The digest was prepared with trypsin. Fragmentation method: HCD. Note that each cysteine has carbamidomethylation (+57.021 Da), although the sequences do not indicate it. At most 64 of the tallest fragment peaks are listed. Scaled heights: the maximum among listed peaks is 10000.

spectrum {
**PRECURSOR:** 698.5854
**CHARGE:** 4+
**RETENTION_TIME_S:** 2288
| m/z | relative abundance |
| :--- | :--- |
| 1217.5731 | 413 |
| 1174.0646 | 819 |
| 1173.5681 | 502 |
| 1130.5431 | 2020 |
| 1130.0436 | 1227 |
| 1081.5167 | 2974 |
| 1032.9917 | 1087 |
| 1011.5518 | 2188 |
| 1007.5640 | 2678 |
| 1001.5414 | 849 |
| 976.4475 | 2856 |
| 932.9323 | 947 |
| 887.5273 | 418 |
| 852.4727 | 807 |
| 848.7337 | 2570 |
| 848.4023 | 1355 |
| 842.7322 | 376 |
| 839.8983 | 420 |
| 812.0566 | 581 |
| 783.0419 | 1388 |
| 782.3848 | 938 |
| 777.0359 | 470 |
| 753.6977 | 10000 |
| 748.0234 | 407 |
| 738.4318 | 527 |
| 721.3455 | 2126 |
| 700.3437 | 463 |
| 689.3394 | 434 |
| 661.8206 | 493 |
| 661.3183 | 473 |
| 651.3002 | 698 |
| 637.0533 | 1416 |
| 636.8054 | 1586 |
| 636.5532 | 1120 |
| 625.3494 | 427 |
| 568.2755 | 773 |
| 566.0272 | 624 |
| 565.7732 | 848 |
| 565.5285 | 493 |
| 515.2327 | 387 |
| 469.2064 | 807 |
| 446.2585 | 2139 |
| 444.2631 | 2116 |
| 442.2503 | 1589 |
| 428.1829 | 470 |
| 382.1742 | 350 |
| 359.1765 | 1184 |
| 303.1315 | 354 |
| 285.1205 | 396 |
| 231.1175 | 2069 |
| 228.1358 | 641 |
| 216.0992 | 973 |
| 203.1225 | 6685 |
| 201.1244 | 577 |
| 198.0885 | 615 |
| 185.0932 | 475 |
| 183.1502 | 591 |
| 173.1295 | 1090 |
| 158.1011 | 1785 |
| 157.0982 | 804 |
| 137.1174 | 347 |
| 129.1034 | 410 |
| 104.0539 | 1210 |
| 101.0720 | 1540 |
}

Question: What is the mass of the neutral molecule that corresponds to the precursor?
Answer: 2790.312 Da, i.e. (m/z − 1.00728) × 4.

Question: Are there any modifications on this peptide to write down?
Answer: Nope.

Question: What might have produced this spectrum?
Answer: {"MVQSSPPISGEDNKWERESQETTR": "99%"}

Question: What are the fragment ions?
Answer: {"y6": 721.3455, "y9^2 +ERE": 568.2755, "y10^2 +W": 661.3183, "y12^2 +NK": 782.3848, "y13^2 +D": 839.8983, "y15^2 +GE": 932.9323, "y16^2 +S": 976.4475, "y16^3": 651.3002, "y17^2 +I": 1032.9917, "y18^2 +P": 1081.5167, "y19^2 +P": 1130.0436, "y19^3": 753.6977, "y20^2 +S": 1173.5681, "b2 +MV": 231.1175, "b3 +Q": 359.1765, "b5-18": 515.2327, "a2": 203.1225, "internal SP-28": 157.0982, "internal IS-28": 173.1295, "internal SP": 185.0932, "internal QS-18": 198.0885, "internal IS": 201.1244, "internal QS": 216.0992, "internal VQ": 228.1358, "internal QSS-18": 285.1205, "internal QSS": 303.1315, "Q immonium": 101.0720, "M immonium": 104.0539, "y10^2 13C": 661.8206, "y19^2 13C": 1130.5431, "y20^2 13C": 1174.0646}

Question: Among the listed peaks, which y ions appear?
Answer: y6, y9, y10, y12, y13, y15, y16, y17, y18, y19 and y20.

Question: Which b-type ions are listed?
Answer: b2 and b3.